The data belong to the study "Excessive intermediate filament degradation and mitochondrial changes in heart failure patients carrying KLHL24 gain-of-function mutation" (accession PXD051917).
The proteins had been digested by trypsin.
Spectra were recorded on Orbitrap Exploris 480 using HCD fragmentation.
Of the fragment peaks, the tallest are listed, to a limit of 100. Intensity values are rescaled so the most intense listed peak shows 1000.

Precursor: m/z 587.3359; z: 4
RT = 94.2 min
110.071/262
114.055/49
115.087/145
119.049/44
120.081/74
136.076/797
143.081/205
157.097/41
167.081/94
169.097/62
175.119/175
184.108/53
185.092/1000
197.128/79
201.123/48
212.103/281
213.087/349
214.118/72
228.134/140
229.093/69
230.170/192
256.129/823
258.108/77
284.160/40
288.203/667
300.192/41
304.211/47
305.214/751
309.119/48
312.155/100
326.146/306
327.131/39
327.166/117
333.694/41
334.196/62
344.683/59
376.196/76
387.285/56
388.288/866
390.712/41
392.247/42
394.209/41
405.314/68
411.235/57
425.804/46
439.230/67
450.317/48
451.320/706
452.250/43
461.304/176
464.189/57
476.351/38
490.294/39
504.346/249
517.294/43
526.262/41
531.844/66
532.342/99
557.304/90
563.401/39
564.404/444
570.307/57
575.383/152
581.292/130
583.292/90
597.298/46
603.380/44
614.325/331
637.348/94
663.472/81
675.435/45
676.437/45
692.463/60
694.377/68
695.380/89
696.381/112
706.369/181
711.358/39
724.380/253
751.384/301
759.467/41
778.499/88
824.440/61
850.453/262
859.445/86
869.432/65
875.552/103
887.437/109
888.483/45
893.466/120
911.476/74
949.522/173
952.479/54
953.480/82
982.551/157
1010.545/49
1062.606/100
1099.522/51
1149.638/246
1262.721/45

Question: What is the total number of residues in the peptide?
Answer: Its length is 20 residues.

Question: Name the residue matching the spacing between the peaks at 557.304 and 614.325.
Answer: The gap is 57.021, which matches glycine (G), residue mass 57.021.

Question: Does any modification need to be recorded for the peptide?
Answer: The answer is yes: acetylation on the N-terminus and a TMTpro tag on K5.

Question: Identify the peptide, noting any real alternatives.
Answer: [+42.0106]-AAAAK[+304.2071]PNNLSLVVHGPGDLR
Posterior probability: 0.99
Other candidates: none close

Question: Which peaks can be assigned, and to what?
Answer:
* 185.09 = b2
* 256.13 = b3
* 305.21 = cleaved tag
* 288.20 = y2
* 614.33 = y6
* 326.15 = internal-PNN
* 751.38 = y7
* 212.10 = internal-GPG
* 110.07 = imm H
* 850.45 = y8
* 1149.64 = y11
* 175.12 = y1
* 949.52 = y9
* 575.38 = internal-AAK[+304.2071]
* 228.13 = a3
* 327.17 = b4
* 1062.61 = y10
* 167.08 = b2-H2O
* 557.30 = y5
* 376.20 = y7 2+
* 214.12 = internal-AAA
* 439.23 = internal-PNNL
* 114.06 = b1
* 597.30 = y6-NH3
* 1262.72 = y12
* 157.10 = a2
* 759.47 = b5
* 526.26 = internal-PNNLS
* 300.19 = internal-SLV
* 327.13 = internal-GPGD
Likely also present: [+304.2071]-SSGTSYPDVLK[+304.2071], 3+, precursor 588.00. Ions: y1 451.32, y2 564.40, b4 637.35, y3 663.47, b5 724.38, y4 778.50, y5 875.55, b6 887.44, b8 1099.52